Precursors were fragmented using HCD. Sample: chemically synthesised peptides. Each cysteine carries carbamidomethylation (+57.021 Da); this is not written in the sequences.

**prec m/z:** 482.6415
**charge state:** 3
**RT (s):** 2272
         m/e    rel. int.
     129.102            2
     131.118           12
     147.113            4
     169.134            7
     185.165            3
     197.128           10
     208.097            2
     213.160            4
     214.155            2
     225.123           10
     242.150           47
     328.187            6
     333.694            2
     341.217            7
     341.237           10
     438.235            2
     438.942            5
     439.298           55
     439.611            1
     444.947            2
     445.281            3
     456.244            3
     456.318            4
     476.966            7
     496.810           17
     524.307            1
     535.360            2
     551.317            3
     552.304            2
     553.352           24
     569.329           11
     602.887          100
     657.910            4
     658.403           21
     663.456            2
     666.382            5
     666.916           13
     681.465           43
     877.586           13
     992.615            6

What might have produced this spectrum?
LQVLDPVPKPVIK
Confidence in the match: 0.99

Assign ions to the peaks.
y1 at 147.113, y4 at 456.318, y6 at 681.465, y6^2+ at 341.237, y8 at 877.586, y8^2+ at 439.298, y9 at 992.615, y9^2+ at 496.810, y10^2+ at 553.352, y11^2+ at 602.887, y12^2+ at 666.916, y12^3+ at 444.947, b2 at 242.150, b3 at 341.217, b5 at 569.329, b6 at 666.382, y1-18 at 129.102, y12-18^2+ at 657.910, y12-17^2+ at 658.403, b2-17 at 225.123, b5-18 at 551.317, b5-17 at 552.304, a2 at 214.155, precursor-17^3+ at 476.966, int(PV-28) at 169.134, int(VL-28) at 185.165, int(PV) at 197.128, int(VL) at 213.160, int(VLD) at 328.187, int(QVLD) at 456.244, int(PKPVI) at 535.360, y12^3+ iso1 at 445.281